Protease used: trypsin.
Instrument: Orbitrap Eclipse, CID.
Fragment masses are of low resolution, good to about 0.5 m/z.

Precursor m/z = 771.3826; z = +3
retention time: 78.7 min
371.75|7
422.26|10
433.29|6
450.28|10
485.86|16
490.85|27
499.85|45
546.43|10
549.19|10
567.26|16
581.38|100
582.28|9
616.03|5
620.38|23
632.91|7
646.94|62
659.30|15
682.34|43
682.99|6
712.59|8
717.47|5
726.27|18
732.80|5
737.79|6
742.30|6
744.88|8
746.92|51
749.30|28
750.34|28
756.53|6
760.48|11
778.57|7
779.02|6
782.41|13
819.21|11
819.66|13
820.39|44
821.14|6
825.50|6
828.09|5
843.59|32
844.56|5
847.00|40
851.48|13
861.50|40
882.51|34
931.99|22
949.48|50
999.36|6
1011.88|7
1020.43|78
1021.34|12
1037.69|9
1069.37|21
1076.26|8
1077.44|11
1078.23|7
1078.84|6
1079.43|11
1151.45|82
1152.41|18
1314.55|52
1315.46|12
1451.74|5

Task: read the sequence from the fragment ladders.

The precursor at m/z 771.3826, charge 3+, has a neutral mass of 2311.126 Da.

Starting from water plus a proton (19.018), the y series reads from the C-terminus:
y ion 450.28: +431.26 = a gap (residues unknown)
y ion 549.19: +98.91 = V
y ion 620.38: +71.19 = A
y ion 749.30: +128.92 = E
y ion 820.39: +71.09 = A
y ion 949.48: +129.09 = E
y ion 1020.43: +70.95 = A
y ion 1151.45: +131.02 = M
y ion 1314.55: +163.10 = Y
y ion 1451.74: +137.19 = H
Gap from the last y ion to MH+: 860.39 = a gap (residues unknown)

Series: b; read from: N-terminus; start: a proton (1.007):
b ion 433.29: +432.28 = possibly Q, or A + G, after taking off the terminal +304.21 (order not shown)
b ion 546.43: +113.14 = L/I
b ion 659.30: +112.87 = L/I
b ion 760.48: +101.18 = T
b ion 861.50: +101.02 = T

These steps get as far as <gap 432.28>LLTTHYMAEAEAV<gap 431.26>, leaving the gaps open. Mass does not tell L from I, so L stands for either.

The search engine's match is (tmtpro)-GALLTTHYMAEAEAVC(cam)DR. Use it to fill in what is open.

Gap 432.28 -> (tmtpro)-GA (432.266)
Gap 431.26 -> C(cam)DR (431.159)
Its calculated mass is 2311.126 Da, and the precursor gives 2311.126.

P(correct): 99%
Peaks accounted for: b2 at 433.29, y3 at 450.28, b7(2+) at 499.85, b3 at 546.43, y4 at 549.19, y10-H2O(2+) at 567.26, b8(2+) at 581.38, y5 at 620.38, b9(2+) at 646.94, b4 at 659.30, b10(2+) at 682.34, y12-H2O(2+) at 717.47, y12(2+) at 726.27, b11-H2O(2+) at 737.79, b11(2+) at 746.92, y6 at 749.30, b5 at 760.48, b12(2+) at 782.41, y7 at 820.39, b6-H2O at 843.59, b6-H2O+i at 844.56, b13(2+) at 847.00, b6 at 861.50, b14(2+) at 882.51, b15(2+) at 931.99, y8 at 949.48, b16(2+) at 1011.88, y9 at 1020.43, y9+i at 1021.34, b17(2+) at 1069.37, y10 at 1151.45, y10+i at 1152.41, y11 at 1314.55, y11+i at 1315.46, y12 at 1451.74